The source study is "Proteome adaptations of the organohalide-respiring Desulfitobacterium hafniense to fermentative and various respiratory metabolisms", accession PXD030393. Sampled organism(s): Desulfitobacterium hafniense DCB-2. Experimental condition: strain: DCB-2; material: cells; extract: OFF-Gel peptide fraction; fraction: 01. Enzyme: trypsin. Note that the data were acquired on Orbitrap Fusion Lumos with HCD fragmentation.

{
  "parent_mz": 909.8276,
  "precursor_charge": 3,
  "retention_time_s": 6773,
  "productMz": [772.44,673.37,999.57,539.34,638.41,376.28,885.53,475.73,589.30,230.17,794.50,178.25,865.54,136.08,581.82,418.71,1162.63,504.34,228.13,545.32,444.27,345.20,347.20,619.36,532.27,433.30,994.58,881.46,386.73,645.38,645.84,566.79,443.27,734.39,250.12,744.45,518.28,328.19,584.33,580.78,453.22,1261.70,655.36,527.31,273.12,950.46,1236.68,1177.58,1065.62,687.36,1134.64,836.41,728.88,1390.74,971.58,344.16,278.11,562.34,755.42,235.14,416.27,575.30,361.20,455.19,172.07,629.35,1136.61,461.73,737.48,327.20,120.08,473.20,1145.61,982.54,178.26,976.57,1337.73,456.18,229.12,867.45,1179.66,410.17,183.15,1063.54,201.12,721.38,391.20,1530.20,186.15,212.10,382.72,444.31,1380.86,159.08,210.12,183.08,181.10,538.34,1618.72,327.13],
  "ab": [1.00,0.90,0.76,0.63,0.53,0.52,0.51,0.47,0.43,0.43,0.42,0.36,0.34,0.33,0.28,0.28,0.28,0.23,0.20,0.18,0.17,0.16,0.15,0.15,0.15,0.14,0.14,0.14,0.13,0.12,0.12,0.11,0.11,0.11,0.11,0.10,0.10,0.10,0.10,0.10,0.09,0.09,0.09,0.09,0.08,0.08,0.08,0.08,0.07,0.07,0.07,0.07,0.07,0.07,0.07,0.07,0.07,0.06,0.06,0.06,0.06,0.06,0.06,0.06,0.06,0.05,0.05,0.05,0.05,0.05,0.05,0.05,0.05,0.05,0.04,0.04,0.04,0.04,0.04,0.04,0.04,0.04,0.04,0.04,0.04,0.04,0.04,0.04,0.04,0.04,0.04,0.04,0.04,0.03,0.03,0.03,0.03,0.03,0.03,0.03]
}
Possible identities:
1) [TMT6plex]-DVTQVLNYVETGNAEAGVVYK[TMT6plex]	99%
Chemical formula: C116[13C]8H197N27[15N]2O39; Calculated monoisotopic mass: 2726.4533 Da; Precursor mass error: +2.8 ppm; From protein: Molybdenum ABC transporter, periplasmic molybdate-binding protein (Dhaf_4560, B8FWR3); Taxon: Desulfitobacterium hafniense; Observed mass: 2726.461 Da; Residues the ladder does not order: none
Assignments:
imm. Y 136.08
internal TG 159.08
internal GN 172.07
internal VT 201.12
internal QV 228.13
internal VE 229.12
tag ion 230.17
internal NY-CO 250.12
internal TGN 273.12
internal NY 278.11
internal VLN 327.20
internal TGNA 344.16
b1+ 345.20
y1+ 376.28
internal LNY 391.20
a2+ 416.27
b2+ 444.27
b3-H2O+ 527.31
y2+ 539.34
b3+ 545.32
y9-NH3++ 581.82
y3+ 638.41
a4+ 645.38
b4-H2O+ 655.36
b4+ 673.37
y4+ 737.48
a5+ 744.45
b5-NH3+ 755.42
b5+ 772.44
y5+ 794.50
y6+ 865.54
b6+ 885.53
a7+ 971.58
y7-H2O+ 976.57
b7-NH3+ 982.54
y7+ 994.58
b7+ 999.57
y8+ 1065.62
a8+ 1134.64
b8-NH3+ 1145.61
b8+ 1162.63
y9+ 1179.66
y10+ 1236.68
b9+ 1261.70
y11+ 1337.73
b10+ 1390.74